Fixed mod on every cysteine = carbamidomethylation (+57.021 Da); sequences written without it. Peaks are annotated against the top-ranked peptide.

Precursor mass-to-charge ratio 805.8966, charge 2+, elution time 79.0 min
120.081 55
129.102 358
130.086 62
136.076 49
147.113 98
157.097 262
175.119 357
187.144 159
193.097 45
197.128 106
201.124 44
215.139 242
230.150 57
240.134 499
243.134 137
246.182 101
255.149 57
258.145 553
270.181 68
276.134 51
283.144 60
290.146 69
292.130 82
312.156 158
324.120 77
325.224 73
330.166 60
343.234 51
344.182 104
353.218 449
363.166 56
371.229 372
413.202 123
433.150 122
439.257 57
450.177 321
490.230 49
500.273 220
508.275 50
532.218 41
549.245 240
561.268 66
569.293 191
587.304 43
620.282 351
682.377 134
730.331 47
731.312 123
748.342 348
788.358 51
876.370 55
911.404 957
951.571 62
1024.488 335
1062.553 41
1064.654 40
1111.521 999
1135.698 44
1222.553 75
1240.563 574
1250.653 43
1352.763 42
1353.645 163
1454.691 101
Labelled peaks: 175.12 = y(1) +R | 290.15 = y(2) +D | 450.18 = y(3) +C | 549.25 = y(4) +V | 620.28 = y(5) +A | 748.34 = y(6) +Q | 911.40 = y(7) +Y | 1024.49 = y(8) +L | 1111.52 = y(9) +S | 1240.56 = y(10) +E | 1353.65 = y(11) +L | 1454.69 = y(12) +T | 157.10 = b(1) +[+43.0058]-L | 258.15 = b(2) +T | 371.23 = b(3) +L | 500.27 = b(4) +E | 587.30 = b(5) +S | 1062.55 = b(9) | 433.15 = y(3)-NH3 | 532.22 = y(4)-NH3 | 730.33 = y(6)-H2O | 731.31 = y(6)-NH3 | 1222.55 = y(10)-H2O | 240.13 = b(2)-H2O | 353.22 = b(3)-H2O | 569.29 = b(5)-H2O | 682.38 = b(6)-H2O | 129.10 = a(1) | 230.15 = a(2) | 343.23 = a(3) | 187.14 = int TL-CO | 197.13 = int TL-H2O | 201.12 = int SL | 215.14 = int TL | 243.13 = int LE | 292.13 = int YQ | 312.16 = int LES-H2O | 330.17 = int LES | 344.18 = int TLE | 363.17 = int YQA | 136.08 = imm Y
Sequences that fit:
#1 [+43.0058]-LTLESLYQAVCDR: 99%
Chemical formula: C68H111N19O24S | Calculated monoisotopic mass: 1609.7770 Da | Mass error: +1.0 ppm | Explained intensity: 87% | Bonds covered: 12 of 12 | Taxon: Homo sapiens | Neutral mass: 1609.779 Da | Stretches of unproven order: none

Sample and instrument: The sample comes from Homo sapiens. Conditions of this sample: clinical group: histologically normal; time: adult; material: CD4+ T cells; extract: basic reversed-phase peptide fractionation; method: basic reversed-phase fractionation, LTQ Orbitrap Elite; fraction: 13. The peptides result from digestion with trypsin. Fragmentation | HCD.